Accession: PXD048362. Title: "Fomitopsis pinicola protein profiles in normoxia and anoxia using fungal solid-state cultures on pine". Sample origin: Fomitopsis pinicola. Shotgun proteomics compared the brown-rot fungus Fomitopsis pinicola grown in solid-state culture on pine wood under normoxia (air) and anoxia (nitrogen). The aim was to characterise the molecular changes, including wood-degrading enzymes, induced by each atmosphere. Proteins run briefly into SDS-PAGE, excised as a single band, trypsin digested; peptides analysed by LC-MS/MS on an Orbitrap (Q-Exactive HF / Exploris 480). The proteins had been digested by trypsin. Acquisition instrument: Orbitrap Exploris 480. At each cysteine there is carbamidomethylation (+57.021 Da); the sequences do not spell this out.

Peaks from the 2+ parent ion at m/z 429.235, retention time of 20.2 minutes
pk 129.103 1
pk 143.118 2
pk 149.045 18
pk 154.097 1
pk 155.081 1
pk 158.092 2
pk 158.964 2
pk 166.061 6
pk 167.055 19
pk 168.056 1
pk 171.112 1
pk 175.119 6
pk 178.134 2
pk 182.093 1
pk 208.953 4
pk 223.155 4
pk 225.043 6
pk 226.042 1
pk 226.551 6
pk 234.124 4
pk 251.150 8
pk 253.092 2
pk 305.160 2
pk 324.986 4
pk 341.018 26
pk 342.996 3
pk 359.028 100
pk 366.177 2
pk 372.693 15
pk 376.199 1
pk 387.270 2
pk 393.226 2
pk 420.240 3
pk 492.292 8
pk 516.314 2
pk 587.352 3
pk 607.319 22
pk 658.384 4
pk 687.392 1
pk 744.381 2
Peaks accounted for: 175.12: y1 +R, 393.23: y3 +AF, 492.29: y4 +V, 607.32: y5 +D, 744.38: y6 +H, 372.69: y6 2+, 251.15: b2 +LH, 366.18: b3 +D, 158.09: y1-NH3, 305.16: y2-NH3, 376.20: y3-NH3, 223.16: a2
Assignment: LHDVAFR (confident)
PTMs: none
Elemental formula: C39H60N12O10
Share of listed intensity explained: 24%
Backbone bonds with an ion: 5 of 6
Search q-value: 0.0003
Residues whose order the peaks leave open: A5-F6
Probably mixed in: QAAAEVLR [z=2] - 387.27: y3, 516.31: y4, 587.35: y5, 658.38: y6